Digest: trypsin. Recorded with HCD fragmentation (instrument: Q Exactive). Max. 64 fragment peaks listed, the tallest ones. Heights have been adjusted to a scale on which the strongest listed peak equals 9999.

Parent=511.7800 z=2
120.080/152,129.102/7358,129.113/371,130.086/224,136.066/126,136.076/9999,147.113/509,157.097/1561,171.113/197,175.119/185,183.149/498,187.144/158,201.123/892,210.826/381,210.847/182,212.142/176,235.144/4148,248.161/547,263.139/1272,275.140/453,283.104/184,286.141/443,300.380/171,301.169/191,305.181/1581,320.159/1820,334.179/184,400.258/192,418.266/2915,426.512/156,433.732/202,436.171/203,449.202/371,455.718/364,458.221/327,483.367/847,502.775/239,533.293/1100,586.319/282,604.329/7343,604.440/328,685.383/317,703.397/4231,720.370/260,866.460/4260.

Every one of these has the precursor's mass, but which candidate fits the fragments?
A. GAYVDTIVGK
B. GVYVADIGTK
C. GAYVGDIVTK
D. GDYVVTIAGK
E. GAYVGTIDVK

GVYVADIGTK, option B.

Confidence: firm, 99%
Peak labels: 129.102: a2, 130.086: y1-NH3, 136.076: imm Y, 147.113: y1, 157.097: b2, 171.113: internal VA, 235.144: internal VY-CO, 248.161: y2, 263.139: internal VY, 286.141: internal VAD, 305.181: y3, 320.159: b3, 334.179: internal YVA, 400.258: y4-H2O, 418.266: y4, 433.732: y8++, 449.202: internal YVAD, 502.775: precursor-H2O++, 533.293: y5, 586.319: y6-H2O, 604.329: y6, 685.383: y7-H2O, 703.397: y7, 866.460: y8